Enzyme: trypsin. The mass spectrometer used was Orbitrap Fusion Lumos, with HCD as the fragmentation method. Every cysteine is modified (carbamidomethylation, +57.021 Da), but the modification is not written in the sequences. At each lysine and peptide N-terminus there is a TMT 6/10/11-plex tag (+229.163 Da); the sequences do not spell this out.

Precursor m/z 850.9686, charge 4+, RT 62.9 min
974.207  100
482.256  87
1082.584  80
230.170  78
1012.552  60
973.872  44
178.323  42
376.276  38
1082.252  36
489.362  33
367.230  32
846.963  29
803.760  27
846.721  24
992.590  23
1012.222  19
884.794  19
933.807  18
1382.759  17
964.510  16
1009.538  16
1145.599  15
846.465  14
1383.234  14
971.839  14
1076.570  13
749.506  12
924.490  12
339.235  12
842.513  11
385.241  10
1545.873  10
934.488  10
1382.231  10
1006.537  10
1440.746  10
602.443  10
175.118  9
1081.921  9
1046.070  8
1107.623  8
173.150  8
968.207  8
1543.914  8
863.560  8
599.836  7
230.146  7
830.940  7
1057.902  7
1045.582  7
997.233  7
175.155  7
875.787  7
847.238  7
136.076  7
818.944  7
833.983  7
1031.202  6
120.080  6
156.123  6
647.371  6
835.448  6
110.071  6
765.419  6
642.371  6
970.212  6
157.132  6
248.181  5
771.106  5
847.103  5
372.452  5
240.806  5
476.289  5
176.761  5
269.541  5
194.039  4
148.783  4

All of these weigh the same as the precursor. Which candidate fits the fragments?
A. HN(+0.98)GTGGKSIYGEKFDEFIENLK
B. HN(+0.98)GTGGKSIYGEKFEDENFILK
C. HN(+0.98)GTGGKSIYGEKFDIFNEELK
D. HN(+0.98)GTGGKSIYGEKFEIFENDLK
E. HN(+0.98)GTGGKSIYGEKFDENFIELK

B - HN(+0.98)GTGGKSIYGEKFEDENFILK. For the b and y ions, the match counts are 11 for A, 18 for B, 9 for C, 11 for D and 11 for E.

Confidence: almost certain
Annotated peaks:
110.071,H immonium
120.080,F immonium
136.076,Y immonium
230.170,intact tag
339.235,a1
367.230,b1
376.276,y1
482.256,b2
489.362,y2
599.836,b8++
602.443,y3
647.371,b9-H2O++
749.506,y4
765.419,b15+++
803.760,b16+++
830.940,b12++
846.465,prec-H2O++++
846.721,prec-NH3++++
863.560,y5
884.794,b18+++
933.807,b19+++
973.872,y20+++
974.207,y20+++ 13C
992.590,y6
1012.222,y21+++
1012.552,y21+++ 13C
1045.582,y13++
1107.623,y7